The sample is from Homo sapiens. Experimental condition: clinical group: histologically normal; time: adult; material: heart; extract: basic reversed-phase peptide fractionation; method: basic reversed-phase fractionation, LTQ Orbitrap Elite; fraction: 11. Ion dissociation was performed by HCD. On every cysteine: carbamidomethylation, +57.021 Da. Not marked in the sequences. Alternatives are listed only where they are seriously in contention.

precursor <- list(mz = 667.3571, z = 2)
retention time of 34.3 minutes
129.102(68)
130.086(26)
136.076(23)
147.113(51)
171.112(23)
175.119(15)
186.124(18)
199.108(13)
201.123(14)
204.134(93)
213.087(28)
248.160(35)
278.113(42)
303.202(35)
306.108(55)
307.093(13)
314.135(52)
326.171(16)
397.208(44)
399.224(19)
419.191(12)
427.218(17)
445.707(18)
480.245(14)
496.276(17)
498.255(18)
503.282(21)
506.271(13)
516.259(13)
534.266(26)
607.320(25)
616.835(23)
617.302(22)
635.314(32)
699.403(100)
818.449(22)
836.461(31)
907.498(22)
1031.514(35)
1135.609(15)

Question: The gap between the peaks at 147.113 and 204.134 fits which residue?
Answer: The separation is 57.021, consistent with glycine (G) at residue mass 57.021.

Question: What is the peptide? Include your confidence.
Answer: TPDLAHPVAEVGK, very strong, 99%

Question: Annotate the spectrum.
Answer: 147.113 = y1 +K, 204.134 = y2 +G, 303.202 = y3 +V, 503.282 = y5 +AE, 699.403 = y7 +PV, 836.461 = y8 +H, 907.498 = y9 +A, 1135.609 = y11 +DL, 616.835 = y12^2 +P, 199.108 = b2 +TP, 314.135 = b3 +D, 427.218 = b4 +L, 498.255 = b5 +A, 635.314 = b6 +H, 1031.514 = b10, 516.259 = b10^2, 129.102 = y1-18, 130.086 = y1-17, 186.124 = y2-18, 818.449 = y8-18, 480.245 = b5-18, 617.302 = b6-18, 171.112 = a2, 399.224 = a4, 607.320 = a6, 213.087 = internal PD, 326.171 = internal PDL, 397.208 = internal PDLA, 496.276 = internal PVAEV, 534.266 = internal PDLAH

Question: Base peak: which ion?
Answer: The annotation at m/z 699.403 is y7, which stands for the last 7 residues (PVAEVGK), charge 1+.